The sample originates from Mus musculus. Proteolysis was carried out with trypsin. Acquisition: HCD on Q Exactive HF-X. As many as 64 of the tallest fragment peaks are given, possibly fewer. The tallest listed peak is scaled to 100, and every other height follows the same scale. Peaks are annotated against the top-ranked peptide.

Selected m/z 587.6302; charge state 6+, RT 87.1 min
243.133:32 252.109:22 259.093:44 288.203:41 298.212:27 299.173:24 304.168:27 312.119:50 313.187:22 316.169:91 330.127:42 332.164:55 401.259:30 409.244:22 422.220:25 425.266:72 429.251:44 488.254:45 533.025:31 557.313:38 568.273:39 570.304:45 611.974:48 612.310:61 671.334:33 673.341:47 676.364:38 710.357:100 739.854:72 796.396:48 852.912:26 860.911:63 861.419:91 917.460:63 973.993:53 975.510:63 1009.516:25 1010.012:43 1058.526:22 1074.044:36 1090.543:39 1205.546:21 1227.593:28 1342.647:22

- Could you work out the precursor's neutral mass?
  (m/z − 1.00728) × 6 = 3519.738 Da.

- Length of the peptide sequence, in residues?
  Residues: 31.

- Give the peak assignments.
  internal-IE 243.133; internal-HN 252.109; internal-EE 259.093; y2 288.203; internal-ALI 298.212; internal-AVQ 299.173; internal-EEA-18 312.119; internal-QAL 313.187; b3 316.169; internal-EEA 330.127; a4 401.259; y3 425.266; b4 429.251; y8^2 488.254; b5 557.313; y15^3 611.974; y15^3+i 612.310; y11^2 671.334; y17^3 673.341; y5 676.364; y12^2 739.854; y13^2 796.396; y14^2 860.911; y14^2+i 861.419; y15^2 917.460; y16^2 973.993; y8 975.510; y17^2 1009.516; y17^2+i 1010.012; y9 1090.543; b11 1205.546; y10 1227.593

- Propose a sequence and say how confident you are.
  MALIQM(ox)GSVEEAVQALIELHNHDLGENHHLR [85%]; alternatively M(ox)ALIQMGSVEEAVQALIELHNHDLGENHHLR [15%]
Same sequence; the site is what is uncertain.

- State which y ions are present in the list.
  y2, y3, y5, y8, y9, y10, y11, y12, y13, y14, y15, y16 and y17.

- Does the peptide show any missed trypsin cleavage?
  No site was missed.

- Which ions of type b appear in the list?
  b3, b4, b5 and b11.

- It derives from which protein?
  Polypyrimidine tract-binding protein 1 (Ptbp1, P17225), residues 517 to 547.